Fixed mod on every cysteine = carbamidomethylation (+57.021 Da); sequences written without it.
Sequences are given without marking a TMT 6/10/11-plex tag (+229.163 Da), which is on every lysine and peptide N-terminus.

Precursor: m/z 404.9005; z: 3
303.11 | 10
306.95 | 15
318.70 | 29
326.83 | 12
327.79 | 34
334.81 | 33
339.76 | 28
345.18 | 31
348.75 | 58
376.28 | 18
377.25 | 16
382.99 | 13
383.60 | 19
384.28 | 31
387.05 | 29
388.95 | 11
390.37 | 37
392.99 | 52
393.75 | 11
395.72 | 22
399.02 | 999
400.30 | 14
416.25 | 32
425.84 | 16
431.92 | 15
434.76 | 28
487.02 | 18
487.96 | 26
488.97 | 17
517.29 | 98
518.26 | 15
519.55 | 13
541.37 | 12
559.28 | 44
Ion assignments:
ion	m/z
y3+	416.25
y4+	517.29
y5++	327.79
y7++	434.76
b1+	345.18
b3+	559.28
b4++	348.75
y4+ isotope	518.26
Potential peptides:
- DLTHTLQR: 99%
Mods: only the fixed ones
Formula: C49[13C]4H90N15[15N]O16
Share of listed intensity explained: 18%
Cleavages seen: 4 of 7
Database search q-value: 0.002
Protein: Phosphatidylinositol-3-phosphatase SAC1 (Sacm1l, Q9ES21)
Location: 138-145
Protein's organism: Rattus norvegicus
Order not shown by the fragments: L2-T3, L6-R8

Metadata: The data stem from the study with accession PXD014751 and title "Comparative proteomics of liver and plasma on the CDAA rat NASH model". organism=Rattus norvegicus. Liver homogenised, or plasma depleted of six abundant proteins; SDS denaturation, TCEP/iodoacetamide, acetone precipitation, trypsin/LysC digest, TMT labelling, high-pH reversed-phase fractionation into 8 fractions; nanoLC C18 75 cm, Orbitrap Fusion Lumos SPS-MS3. Sample conditions: strain: Han Wistar (RjHan:WI); time: 12 weeks on diet; diet: CDAA and CSAA animals mixed in one TMT plex. Cleaved with trypsin. Acquisition details: instrument Orbitrap Fusion Lumos, fragmentation CID. Fragment tolerance: 0.5 m/z.